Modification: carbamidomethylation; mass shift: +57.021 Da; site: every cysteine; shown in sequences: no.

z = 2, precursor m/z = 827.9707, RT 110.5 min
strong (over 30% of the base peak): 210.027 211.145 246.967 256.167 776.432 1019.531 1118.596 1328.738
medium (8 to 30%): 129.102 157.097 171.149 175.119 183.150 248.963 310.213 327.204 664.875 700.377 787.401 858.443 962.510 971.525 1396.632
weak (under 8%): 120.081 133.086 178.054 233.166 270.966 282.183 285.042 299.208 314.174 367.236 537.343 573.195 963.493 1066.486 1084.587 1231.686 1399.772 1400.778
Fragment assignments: y1 +R = 175.119 | y8 = 776.432 | y9 +W = 962.510 | y10 +G = 1019.531 | y11 +V = 1118.596 | y12 +I = 1231.686 | y13 +P = 1328.738 | y13^2 = 664.875 | y14 +A = 1399.772 | b2 +GV = 157.097 | b3 +V = 256.167 | b4 +A = 327.204 | b6 +PI = 537.343 | a2 = 129.102 | a4 = 299.208 | internal-PI-CO = 183.150 | internal-PI = 211.145 | internal-API = 282.183 | internal-PIV = 310.213 | internal-VVAP = 367.236 | y14+i = 1400.778
Proposed peptide: GVVAPIVGWGTTVVSGR - secure
Mods: none; Error: +4.0 ppm; Intensity explained: 66%; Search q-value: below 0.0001; Order taken from the database: G1-V2, G10-G16

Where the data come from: Enzyme: trypsin. The instrument in this experiment was Q Exactive.